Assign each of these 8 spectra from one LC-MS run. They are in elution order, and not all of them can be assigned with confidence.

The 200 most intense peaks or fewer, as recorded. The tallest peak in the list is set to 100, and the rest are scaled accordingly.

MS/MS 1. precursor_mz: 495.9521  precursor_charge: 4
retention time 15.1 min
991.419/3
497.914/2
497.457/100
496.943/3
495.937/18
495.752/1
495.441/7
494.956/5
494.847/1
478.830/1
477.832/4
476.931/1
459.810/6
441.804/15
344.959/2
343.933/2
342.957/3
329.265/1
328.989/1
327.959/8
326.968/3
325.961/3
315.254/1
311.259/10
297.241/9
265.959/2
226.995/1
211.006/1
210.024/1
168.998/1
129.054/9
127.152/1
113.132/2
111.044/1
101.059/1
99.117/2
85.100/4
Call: no peptide assigned

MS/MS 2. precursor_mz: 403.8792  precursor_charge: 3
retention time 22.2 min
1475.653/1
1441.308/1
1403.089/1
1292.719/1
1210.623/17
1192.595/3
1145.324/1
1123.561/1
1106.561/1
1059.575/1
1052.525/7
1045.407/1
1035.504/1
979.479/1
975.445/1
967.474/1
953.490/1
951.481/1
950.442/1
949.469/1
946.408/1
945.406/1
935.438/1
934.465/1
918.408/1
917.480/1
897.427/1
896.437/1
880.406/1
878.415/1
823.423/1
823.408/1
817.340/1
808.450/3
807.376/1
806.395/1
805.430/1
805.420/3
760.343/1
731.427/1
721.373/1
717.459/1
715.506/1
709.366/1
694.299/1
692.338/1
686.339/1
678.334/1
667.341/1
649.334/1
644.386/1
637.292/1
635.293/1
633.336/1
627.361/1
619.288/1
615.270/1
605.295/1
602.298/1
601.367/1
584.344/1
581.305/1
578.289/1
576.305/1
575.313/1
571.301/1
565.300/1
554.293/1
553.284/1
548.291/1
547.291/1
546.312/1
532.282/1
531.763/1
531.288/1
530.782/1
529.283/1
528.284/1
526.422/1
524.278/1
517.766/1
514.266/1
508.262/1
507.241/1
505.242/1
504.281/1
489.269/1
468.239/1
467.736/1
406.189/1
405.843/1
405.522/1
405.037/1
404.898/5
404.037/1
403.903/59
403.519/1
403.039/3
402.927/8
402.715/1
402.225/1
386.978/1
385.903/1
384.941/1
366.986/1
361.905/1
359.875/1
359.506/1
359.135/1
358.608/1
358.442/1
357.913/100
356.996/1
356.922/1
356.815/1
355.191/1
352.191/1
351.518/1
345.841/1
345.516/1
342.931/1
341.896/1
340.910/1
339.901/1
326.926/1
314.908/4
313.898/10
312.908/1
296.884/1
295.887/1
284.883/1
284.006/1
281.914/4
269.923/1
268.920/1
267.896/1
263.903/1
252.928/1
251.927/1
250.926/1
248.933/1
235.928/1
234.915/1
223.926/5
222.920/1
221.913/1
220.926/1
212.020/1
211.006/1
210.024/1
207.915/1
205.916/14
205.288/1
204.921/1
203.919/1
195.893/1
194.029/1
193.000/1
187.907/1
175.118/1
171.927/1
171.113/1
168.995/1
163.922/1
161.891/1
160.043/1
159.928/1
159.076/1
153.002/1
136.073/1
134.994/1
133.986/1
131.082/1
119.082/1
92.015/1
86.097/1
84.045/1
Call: HKQHFQQTR 0.25; another sequence or form 0.75
Peak annotations: imm Q-17 at 84.05, y1 at 175.12, b7^2+ at 467.74, y4-18 at 514.27, b4 at 531.29, y4 at 532.28, b5 at 678.33, b6 at 806.40, b7 at 934.47, b8 at 1035.50
Probable second peptide in the scan: SATQNYGTGRR (3+, m/z 404.20): b2 at 159.08, y5 at 546.31, y8 at 951.48, y9 at 1052.53, y10 at 1123.56

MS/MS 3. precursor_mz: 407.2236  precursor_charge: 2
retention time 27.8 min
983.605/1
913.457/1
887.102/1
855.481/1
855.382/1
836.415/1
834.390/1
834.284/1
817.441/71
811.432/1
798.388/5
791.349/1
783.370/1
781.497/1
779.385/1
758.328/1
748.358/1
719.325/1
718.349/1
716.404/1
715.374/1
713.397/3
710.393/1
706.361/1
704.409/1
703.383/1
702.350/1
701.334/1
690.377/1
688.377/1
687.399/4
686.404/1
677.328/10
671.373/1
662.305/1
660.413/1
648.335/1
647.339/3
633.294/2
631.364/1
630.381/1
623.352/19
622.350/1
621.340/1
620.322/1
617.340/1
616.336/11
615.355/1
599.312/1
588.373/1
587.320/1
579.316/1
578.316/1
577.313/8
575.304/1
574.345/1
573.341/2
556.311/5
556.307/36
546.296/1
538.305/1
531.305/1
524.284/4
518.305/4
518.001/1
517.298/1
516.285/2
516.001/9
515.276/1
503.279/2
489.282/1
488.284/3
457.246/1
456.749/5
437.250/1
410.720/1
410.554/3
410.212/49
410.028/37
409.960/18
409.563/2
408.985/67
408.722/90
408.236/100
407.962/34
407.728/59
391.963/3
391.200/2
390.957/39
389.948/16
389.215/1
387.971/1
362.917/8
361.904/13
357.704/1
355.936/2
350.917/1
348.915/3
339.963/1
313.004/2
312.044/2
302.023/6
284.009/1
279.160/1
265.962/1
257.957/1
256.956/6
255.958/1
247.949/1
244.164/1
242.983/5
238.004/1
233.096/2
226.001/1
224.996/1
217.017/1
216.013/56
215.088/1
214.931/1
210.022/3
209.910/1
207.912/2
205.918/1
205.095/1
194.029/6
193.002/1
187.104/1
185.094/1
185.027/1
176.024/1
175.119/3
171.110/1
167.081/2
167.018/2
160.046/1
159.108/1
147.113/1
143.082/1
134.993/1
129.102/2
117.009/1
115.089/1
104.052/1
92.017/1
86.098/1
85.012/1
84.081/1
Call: unidentified

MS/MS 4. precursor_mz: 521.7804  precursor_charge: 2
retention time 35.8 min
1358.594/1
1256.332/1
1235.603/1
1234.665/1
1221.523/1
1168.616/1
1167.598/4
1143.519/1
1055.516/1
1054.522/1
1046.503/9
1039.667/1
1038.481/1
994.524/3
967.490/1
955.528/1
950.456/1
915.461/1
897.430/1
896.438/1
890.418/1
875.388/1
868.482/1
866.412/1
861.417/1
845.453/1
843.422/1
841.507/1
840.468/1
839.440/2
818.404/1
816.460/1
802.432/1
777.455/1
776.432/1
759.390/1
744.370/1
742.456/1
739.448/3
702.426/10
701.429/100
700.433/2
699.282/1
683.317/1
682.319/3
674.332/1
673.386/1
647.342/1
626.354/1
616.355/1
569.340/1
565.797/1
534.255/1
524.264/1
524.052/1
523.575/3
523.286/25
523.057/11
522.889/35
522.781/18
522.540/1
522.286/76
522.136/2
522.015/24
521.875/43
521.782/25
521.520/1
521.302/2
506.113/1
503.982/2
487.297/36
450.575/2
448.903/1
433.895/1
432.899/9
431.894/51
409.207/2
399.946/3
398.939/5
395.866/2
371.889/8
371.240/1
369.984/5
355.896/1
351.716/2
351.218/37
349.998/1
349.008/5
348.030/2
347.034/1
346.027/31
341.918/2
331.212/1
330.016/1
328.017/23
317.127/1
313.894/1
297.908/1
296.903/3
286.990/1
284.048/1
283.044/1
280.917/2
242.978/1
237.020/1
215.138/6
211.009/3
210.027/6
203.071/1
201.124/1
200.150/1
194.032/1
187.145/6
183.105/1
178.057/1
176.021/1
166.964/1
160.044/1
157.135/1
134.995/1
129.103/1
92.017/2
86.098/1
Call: unidentified

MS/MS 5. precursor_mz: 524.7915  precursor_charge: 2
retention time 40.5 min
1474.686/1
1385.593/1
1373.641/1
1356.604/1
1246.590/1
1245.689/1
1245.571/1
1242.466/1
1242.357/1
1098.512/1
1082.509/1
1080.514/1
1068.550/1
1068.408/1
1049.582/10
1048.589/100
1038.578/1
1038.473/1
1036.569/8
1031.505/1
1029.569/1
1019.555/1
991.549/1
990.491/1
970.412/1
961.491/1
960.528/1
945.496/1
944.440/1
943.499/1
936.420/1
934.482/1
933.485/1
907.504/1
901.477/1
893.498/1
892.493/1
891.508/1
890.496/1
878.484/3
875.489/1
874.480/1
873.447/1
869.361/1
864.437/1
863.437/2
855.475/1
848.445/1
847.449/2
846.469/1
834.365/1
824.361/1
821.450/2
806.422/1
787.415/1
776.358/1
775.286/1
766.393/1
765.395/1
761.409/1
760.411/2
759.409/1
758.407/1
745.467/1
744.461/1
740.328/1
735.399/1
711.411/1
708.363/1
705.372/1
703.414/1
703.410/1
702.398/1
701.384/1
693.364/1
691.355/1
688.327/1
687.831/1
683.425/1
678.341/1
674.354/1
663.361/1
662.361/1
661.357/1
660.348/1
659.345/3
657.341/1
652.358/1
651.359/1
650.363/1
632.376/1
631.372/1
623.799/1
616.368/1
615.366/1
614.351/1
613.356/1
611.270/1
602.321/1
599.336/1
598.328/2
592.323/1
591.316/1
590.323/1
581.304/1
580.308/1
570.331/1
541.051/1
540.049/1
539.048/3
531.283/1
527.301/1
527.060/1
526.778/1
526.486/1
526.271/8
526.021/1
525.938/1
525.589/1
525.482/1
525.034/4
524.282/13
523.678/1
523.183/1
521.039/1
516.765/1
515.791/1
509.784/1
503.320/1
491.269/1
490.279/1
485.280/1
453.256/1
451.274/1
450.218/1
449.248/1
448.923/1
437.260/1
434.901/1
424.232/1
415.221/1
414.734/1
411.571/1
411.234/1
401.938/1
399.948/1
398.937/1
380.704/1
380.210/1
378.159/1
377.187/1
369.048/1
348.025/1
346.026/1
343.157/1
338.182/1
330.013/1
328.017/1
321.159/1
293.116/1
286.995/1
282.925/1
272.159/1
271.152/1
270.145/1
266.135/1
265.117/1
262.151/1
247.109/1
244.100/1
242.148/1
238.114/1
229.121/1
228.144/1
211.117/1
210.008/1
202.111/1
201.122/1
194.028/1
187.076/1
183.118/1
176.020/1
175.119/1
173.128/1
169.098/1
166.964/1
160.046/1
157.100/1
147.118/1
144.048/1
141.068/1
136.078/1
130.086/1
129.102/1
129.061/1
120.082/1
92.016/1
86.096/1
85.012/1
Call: ARLQEIYR 0.65; another sequence or form 0.35
Peak annotations: imm L/I at 86.10, imm Y at 136.08, y1 at 175.12, b2-17 at 211.12, b2 at 228.14, y2-17 at 321.16, y2 at 338.18, y6^2+ at 411.23, y3 at 451.27, parent-18^2+ at 515.79, y4 at 580.31, b5-17 at 581.30, b5 at 598.33, b5 isotope at 599.34, a6 at 683.43, y5 at 708.36, b6 at 711.41, y6 at 821.45, b7 at 874.48, b7 isotope at 875.49, y7-17 at 960.53, parent at 1048.59

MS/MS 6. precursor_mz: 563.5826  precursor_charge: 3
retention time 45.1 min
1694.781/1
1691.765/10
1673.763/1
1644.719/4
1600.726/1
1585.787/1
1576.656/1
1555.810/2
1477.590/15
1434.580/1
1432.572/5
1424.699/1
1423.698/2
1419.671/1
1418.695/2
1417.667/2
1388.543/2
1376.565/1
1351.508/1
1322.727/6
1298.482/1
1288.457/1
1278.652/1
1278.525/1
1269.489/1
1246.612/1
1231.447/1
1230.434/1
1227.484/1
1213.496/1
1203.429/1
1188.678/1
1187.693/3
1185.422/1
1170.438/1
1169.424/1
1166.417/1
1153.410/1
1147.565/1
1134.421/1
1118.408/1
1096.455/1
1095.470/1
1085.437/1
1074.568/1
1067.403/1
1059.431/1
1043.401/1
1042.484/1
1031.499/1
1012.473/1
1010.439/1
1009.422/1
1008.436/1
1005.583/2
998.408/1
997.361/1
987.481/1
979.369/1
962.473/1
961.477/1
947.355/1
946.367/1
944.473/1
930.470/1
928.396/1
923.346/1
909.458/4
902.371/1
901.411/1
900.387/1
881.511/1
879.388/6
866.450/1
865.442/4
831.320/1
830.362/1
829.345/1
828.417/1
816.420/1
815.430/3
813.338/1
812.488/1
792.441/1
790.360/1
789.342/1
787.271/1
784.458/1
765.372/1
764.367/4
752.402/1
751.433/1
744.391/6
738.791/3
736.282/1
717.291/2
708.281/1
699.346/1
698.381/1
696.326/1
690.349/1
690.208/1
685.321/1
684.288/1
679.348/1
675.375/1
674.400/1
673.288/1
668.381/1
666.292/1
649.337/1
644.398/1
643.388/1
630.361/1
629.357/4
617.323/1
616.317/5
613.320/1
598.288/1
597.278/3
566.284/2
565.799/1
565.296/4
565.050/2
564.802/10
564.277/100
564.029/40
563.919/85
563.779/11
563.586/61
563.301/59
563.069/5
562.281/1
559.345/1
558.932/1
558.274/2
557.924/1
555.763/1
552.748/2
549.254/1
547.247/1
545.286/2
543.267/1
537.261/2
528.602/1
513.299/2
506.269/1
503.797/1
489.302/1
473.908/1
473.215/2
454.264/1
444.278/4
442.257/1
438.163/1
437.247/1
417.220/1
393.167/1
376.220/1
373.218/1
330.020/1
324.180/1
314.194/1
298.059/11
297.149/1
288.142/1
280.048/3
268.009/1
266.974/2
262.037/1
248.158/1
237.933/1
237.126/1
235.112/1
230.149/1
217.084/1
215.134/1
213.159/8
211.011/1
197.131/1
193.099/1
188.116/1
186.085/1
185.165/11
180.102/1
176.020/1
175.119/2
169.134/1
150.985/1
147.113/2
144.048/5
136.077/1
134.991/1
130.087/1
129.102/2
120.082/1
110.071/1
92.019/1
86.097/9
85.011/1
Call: unidentified

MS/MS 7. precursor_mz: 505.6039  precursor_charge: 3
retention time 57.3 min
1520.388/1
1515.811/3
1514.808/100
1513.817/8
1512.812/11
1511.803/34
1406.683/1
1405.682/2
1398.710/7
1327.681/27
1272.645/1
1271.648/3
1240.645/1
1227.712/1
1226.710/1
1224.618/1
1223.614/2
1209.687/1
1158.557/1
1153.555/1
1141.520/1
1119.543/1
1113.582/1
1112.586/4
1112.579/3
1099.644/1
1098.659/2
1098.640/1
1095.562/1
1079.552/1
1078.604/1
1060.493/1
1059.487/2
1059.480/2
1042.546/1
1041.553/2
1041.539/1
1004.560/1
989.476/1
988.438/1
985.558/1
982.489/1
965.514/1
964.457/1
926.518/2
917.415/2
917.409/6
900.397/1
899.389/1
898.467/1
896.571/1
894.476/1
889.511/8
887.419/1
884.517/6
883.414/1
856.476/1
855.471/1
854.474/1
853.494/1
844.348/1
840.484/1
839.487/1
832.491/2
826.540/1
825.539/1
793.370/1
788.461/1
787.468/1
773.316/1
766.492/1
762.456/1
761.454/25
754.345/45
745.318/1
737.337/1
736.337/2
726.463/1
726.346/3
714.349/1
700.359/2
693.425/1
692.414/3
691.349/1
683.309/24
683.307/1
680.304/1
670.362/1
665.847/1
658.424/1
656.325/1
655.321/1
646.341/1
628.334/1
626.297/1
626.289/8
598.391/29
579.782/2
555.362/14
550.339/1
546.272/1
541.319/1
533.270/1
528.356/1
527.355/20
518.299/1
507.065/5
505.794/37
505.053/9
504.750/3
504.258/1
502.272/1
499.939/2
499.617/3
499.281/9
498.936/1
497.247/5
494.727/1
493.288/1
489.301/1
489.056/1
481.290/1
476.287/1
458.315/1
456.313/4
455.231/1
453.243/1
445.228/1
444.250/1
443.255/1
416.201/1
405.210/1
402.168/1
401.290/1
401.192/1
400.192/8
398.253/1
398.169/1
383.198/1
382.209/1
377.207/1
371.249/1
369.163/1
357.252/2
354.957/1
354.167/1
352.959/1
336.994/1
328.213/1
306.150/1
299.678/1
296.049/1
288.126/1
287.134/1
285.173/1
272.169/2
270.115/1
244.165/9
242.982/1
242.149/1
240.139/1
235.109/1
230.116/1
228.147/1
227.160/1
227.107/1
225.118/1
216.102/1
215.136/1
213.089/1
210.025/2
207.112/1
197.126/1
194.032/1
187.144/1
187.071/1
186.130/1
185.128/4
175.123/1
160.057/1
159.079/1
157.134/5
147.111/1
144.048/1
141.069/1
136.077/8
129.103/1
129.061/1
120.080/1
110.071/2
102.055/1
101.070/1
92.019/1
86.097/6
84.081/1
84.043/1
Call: not identified

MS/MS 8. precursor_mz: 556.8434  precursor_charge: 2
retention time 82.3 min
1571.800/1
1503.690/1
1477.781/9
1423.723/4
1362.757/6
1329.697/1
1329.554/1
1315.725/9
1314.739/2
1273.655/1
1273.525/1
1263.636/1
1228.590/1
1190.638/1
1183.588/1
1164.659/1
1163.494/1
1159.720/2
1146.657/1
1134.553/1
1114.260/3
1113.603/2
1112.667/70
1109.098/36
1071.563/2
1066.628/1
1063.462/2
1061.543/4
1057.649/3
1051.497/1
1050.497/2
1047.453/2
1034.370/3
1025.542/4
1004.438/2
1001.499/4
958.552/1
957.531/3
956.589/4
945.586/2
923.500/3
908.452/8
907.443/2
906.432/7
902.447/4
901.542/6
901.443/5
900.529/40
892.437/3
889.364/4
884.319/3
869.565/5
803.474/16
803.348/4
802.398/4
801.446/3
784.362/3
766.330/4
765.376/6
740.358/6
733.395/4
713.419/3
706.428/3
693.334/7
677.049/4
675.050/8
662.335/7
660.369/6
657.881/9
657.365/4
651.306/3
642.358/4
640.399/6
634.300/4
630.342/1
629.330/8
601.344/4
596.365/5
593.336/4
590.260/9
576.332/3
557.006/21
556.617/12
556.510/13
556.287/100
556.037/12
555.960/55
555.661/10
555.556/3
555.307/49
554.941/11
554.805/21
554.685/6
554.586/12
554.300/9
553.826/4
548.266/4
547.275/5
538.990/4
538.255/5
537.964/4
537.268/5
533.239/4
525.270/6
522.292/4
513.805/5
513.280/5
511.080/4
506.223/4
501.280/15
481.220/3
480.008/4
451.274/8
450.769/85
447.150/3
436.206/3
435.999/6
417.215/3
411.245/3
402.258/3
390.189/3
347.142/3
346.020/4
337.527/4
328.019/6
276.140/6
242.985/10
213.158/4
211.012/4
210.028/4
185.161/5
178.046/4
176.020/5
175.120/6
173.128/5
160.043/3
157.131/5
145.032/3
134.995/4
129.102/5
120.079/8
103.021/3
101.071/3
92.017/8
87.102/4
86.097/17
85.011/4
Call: VLPPLAAIYR 0.70; another sequence or form 0.30
Peak annotations: imm L/I at 86.10, imm L/I isotope at 87.10, y1 at 175.12, b2 at 213.16, y8^2+ at 450.77, y8^2+ isotope at 451.27, y4 at 522.29, y5 at 593.34, y6 at 706.43, y7 at 803.47, y8 at 900.53

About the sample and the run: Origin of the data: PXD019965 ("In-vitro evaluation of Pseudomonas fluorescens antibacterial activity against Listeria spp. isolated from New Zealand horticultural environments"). Origin (species): Pseudomonas fluorescens. Sample conditions: material: cells; medium: BHI broth; time: 24 h growth; extract: whole-cell lysate, tryptic digest. Proteins were cut into peptides with trypsin. Instrument used: TripleTOF 6600.